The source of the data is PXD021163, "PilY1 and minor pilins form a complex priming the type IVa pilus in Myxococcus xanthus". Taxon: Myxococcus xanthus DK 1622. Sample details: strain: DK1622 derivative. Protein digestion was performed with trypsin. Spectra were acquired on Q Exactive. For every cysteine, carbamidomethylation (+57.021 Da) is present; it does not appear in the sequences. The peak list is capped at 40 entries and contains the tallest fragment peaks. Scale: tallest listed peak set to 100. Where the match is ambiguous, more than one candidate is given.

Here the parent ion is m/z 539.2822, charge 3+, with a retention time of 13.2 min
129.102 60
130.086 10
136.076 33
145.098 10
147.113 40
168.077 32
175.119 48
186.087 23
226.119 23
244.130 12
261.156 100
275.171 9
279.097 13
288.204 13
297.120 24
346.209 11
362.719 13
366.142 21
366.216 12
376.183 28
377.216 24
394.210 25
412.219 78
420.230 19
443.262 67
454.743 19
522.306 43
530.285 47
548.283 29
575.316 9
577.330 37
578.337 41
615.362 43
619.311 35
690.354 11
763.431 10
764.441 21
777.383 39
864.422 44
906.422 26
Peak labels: 175.119 -> y1, 548.283 -> y5, 619.311 -> y6, 690.354 -> y7, 777.383 -> y8, 864.422 -> y9, 615.362 -> b5, 420.230 -> b7²⁺, 454.743 -> b8-H2O²⁺
Suggested sequence: RPFLTHSSAASTGQR
Reliability: very strong
PTMs: none | Molecular formula: C68H110N24O22 | Theoretical neutral mass: 1614.8227 Da | Share of listed intensity explained: 24% | Bond coverage: 7 of 14 | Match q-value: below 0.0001 | Source protein: Lipoprotein (MXAN_5308, Q1D1L4) | Position in protein: 190-204